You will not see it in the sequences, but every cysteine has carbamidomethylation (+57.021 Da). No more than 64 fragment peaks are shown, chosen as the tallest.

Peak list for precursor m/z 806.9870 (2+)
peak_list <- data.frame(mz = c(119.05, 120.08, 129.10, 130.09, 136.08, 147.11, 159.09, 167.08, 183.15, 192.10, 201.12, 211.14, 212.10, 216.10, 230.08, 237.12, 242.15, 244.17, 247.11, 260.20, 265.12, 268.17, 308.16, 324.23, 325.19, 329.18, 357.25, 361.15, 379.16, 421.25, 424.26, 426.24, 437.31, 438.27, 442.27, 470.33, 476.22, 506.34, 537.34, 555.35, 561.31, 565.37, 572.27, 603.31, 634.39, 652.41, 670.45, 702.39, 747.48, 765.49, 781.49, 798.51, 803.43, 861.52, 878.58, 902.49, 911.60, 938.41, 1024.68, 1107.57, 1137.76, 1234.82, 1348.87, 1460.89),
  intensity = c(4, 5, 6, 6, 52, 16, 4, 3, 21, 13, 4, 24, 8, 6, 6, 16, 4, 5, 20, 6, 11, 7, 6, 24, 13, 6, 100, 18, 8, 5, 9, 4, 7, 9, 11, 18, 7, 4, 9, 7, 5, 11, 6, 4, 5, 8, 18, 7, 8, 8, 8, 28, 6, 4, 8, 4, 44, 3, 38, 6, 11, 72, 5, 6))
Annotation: 147.11 y1; 260.20 y2; 357.25 y3; 470.33 y4; 670.45 y6; 798.51 y7; 911.60 y8; 1024.68 y9; 1137.76 y10; 1234.82 y11; 1348.87 y12; 265.12 b2; 379.16 b3; 476.22 b4; 702.39 b6; 129.10 y1-H2O; 130.09 y1-NH3; 781.49 y7-NH3; 247.11 b2-H2O; 361.15 b3-H2O; 572.27 b5-NH3; 237.12 a2; 183.15 internal-PL-CO; 201.12 internal-SI; 211.14 internal-PL; 212.10 internal-NP; 216.10 internal-TN; 242.15 internal-IQ; 324.23 internal-PLL; 325.19 internal-NPL; 329.18 internal-IQS; 426.24 internal-TNPL; 437.31 internal-PLLI; 438.27 internal-NPLL; 442.27 internal-LIQS; 565.37 internal-PLLIQ; 652.41 internal-PLLIQS; 136.08 immonium Y
Candidate peptides:
#1 YTNPLLIQSIIPLK, high, 99%
Modified residues: none
Chemical formula: C77H129N17O20
Mass error: -0.3 ppm
Bonds covered: 11 of 13
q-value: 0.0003
Protein: PHO88 protein (SMACR_08796, A0A8S8ZDN2)
Protein's organism: Sordaria macrospora
Observed mass: 1611.959 Da
Order not fixed by the main ion series: Y1-T2, S9-I10

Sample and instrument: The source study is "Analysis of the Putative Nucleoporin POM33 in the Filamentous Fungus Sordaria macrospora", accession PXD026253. The sample was obtained from Sordaria macrospora. Mycelium grown 3 d in liquid BMM; anti-TagRFP-T immunoprecipitation on Protein G Dynabeads; SDS-PAGE, lanes cut into 4 pieces, tryptic in-gel digestion, C18 StageTips; nanoLC C18 94 min gradient, Q Exactive HF, top10 HCD DDA; MaxQuant LFQ. Sample conditions: material: mycelium; medium: biomalt maize medium (BMM), liquid; time: 3 days growth; extract: anti-TagRFP-T pulldown, in-gel tryptic digest. The proteins were cleaved with trypsin. Source instrument: Q Exactive HF. Peaks come from MaxQuant's processed lists, in which most multiply charged fragments are given as 1+.